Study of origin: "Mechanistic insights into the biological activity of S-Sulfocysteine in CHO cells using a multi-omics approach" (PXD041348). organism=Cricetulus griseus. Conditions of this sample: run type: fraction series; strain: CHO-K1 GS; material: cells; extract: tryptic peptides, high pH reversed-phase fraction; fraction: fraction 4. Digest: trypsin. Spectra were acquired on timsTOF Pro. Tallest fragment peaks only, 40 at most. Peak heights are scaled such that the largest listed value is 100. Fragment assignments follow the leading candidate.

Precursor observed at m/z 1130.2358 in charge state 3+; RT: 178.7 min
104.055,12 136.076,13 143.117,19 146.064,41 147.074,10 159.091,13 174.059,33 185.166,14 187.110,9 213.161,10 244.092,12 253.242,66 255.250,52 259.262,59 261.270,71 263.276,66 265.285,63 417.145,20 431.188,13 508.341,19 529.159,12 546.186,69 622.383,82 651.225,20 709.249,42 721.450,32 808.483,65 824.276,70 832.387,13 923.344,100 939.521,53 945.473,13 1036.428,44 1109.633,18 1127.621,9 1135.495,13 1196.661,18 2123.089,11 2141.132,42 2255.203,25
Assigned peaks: y2+ +GK[TMTpro] = 508.341, y3+ +N = 622.383, y4+ +V = 721.450, y5+ +S = 808.483, y6+ +M = 939.521, y8+ +GI = 1109.633, y9+ +S = 1196.661, y18+ = 2141.132, b1+ +[Acetyl]-M = 174.059, b3+ +NE = 417.145, b4+ +E = 546.186, b5+ +Y = 709.249, b6+ +D = 824.276, b7+ +V = 923.344, b8+ +I = 1036.428, b9+ +V = 1135.495, b4-NH3+ = 529.159, a1+ = 146.064, internal VI-CO = 185.166, internal VI = 213.161, internal NE = 244.092, M immonium = 104.055, Y immonium = 136.076
First choice: [Acetyl]-MNEEYDVIVLGTGLTEC[Carbamidomethyl]ILSGIMSVNGK[TMTpro] - 99%
Precursor error: -2.4 ppm
Explained intensity: 61%
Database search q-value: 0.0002
Observed mass: 3387.686 Da
Residues the ladder does not order: N2-E3, G11-L19, G21-I22, G27-K28